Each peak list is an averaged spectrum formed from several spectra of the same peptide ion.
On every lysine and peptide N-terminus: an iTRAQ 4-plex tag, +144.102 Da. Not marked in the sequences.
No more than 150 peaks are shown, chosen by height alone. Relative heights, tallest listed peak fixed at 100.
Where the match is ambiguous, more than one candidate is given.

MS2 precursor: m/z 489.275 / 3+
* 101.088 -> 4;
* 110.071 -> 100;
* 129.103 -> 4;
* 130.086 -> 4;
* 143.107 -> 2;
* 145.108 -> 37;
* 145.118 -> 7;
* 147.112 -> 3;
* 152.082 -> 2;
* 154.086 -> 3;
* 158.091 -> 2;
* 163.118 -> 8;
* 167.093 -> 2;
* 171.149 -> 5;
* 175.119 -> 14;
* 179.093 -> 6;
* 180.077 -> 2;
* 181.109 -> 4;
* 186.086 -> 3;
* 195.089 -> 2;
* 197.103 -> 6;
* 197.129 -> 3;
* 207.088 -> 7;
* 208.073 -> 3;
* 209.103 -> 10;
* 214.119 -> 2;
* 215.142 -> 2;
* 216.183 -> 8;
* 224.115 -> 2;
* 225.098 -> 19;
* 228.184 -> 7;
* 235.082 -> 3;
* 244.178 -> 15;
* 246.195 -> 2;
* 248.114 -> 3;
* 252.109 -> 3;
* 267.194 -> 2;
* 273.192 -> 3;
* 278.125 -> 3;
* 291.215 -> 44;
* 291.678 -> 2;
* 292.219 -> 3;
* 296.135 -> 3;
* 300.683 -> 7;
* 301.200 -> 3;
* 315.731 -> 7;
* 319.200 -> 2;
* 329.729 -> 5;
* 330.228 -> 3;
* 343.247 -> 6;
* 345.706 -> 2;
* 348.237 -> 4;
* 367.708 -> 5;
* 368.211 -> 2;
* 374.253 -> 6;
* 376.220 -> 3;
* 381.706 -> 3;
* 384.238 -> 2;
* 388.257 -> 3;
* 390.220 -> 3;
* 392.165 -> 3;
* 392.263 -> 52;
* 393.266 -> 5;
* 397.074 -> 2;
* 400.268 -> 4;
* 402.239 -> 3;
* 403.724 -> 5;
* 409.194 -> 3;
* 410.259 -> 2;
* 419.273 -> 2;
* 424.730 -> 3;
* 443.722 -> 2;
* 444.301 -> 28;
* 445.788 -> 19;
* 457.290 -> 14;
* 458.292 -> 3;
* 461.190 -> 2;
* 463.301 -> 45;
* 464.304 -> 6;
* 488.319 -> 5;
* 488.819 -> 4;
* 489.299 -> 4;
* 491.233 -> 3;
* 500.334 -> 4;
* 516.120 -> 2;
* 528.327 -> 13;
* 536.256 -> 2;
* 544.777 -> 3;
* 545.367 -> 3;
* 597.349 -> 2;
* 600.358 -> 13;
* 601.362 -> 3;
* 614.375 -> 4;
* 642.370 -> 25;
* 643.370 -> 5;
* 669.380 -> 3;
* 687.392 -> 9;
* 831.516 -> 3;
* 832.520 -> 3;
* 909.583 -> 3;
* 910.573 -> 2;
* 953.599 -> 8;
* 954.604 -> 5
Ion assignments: y1 (291.215) | y2 (392.263) | y3 (463.301) | y4 (600.358) | y4++ (300.683) | y5 (687.392) | b1 (244.178) | b2 (343.247) | b3 (400.268) | b4 (457.290) | b5 (528.327) | b6 (642.370) | b7++ (390.220) | y2-H2O (374.253) | y4-H2O++ (291.678) | y5-H2O (669.380) | y6-H2O++ (403.724) | b7-NH3++ (381.706) | b8-H2O++ (424.730) | a1 (216.183) | a5 (500.334) | a6 (614.375) | int AN-CO (158.091) | int HA-CO (181.109) | int AN (186.086) | int HS-CO (197.103) | int HS-H2O (207.088) | int HA (209.103) | int VGG (214.119) | int NH-CO (224.115) | int HS (225.098) | int NH (252.109) | int SHA-H2O (278.125) | int SHA (296.135) | Imm-H (110.071) | cleaved tag (145.108) | y1 isotope (292.219) | y2 isotope (393.266) | b4 isotope (458.292) | y3 isotope (464.304) | y4 isotope (601.362) | b6 isotope (643.370)
Sequence: VVGGANHSHATK - near certain, 99%
Modifications: only the fixed ones
Formula: C57[13C]6H104N20[15N]2O18
Calculated monoisotopic mass: 1464.8041 Da
Intensity explained: 67%
Cleavages seen: 11 of 11
Source protein: Catalase-3 (CAT3, Q42547)
Species: Arabidopsis thaliana

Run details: The sample originates from Arabidopsis thaliana. Fragmented by HCD.